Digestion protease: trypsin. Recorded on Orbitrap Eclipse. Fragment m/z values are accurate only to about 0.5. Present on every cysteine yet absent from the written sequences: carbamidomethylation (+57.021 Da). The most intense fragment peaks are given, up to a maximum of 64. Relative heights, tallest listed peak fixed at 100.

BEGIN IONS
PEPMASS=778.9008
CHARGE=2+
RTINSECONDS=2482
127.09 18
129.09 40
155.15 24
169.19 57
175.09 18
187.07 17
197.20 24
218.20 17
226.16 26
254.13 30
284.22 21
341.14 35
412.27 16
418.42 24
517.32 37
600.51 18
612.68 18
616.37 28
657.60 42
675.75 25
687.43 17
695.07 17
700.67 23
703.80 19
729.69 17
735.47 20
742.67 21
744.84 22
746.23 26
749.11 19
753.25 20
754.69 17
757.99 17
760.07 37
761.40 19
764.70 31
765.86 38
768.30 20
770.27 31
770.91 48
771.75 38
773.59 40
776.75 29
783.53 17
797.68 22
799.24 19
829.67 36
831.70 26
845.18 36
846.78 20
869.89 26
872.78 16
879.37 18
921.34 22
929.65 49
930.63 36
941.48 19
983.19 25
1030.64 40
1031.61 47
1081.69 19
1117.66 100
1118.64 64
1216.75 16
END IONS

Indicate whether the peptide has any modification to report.
No, none.

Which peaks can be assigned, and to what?
  218.20 y2 +AK
  517.32 y5 +VAE
  616.37 y6 +V
  687.43 y7 +A
  929.65 y10 +GNA
  1030.64 y11 +T
  1117.66 y12 +S
  1216.75 y13 +V
  657.60 y14^2 +P
  187.07 b2 +DA
  341.14 b4 +GP
  941.48 b11
  129.09 y1-H2O
  169.19 b2-H2O
  226.16 b3-H2O
  412.27 a5
  770.27 precursor-H2O^2
  930.63 y10 M+1
  1118.64 y12 M+1

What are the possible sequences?
DAGPVSTGNAAVVAEAK [almost certain]

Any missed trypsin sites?
Missed cleavages: none.

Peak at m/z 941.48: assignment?
You are looking at b11 at m/z 941.48, which corresponds to the first 11 residues (DAGPVSTGNAA), charge 1+.